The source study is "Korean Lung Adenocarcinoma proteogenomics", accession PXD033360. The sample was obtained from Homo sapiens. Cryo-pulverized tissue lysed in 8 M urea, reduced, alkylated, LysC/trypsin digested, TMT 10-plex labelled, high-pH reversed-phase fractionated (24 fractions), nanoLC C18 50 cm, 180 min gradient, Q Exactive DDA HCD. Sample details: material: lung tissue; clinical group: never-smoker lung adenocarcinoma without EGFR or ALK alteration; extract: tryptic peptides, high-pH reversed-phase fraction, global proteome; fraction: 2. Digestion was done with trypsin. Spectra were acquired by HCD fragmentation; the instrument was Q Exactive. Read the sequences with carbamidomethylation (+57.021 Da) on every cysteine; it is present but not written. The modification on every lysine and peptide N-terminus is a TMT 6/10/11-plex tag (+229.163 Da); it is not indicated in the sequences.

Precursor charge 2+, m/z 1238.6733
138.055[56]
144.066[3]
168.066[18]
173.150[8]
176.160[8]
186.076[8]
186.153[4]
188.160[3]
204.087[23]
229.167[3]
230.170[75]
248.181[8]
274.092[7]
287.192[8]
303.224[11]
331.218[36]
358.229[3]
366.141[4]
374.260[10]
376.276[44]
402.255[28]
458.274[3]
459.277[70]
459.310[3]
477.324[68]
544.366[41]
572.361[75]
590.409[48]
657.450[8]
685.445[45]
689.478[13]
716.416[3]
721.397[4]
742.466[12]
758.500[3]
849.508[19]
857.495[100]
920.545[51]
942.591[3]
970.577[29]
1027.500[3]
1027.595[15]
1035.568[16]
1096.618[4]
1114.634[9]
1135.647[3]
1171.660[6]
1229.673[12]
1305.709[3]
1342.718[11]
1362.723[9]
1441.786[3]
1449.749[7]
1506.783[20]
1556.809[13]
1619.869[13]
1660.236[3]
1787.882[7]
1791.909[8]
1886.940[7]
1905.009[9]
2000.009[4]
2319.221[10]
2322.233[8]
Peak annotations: 376.276 (y1); 477.324 (y2); 590.409 (y3); 689.478 (y4); 849.508 (y5); 920.545 (y6); 1035.568 (y7); 1305.709 (y10); 1362.723 (y11); 1449.749 (y12); 1506.783 (y13); 1619.869 (y14); 1791.909 (y16); 1905.009 (y17); 331.218 (b1); 402.255 (b2); 459.277 (b3); 572.361 (b4); 685.445 (b5); 742.466 (b6); 857.495 (b7); 970.577 (b8); 1027.595 (b9); 1114.634 (b10); 1171.660 (b11); 1342.718 (b13); 1441.786 (b14); 1556.809 (b15); 1787.882 (b17); 1886.940 (b18); 459.310 (y2-H2O); 1096.618 (b10-H2O); 303.224 (a1); 374.260 (a2); 544.366 (a4); 657.450 (a5); 1229.673 (p-H2O++); 230.170 (cleaved tag)
Ranking:
1. TAGILGDLGSGGNVDACVITK, probability 99%
Modifications: only the fixed ones
Mass error: -3.6 ppm
Intensity explained: 82%
Cleavages seen: 19 of 20
Order taken from the database: G12-N13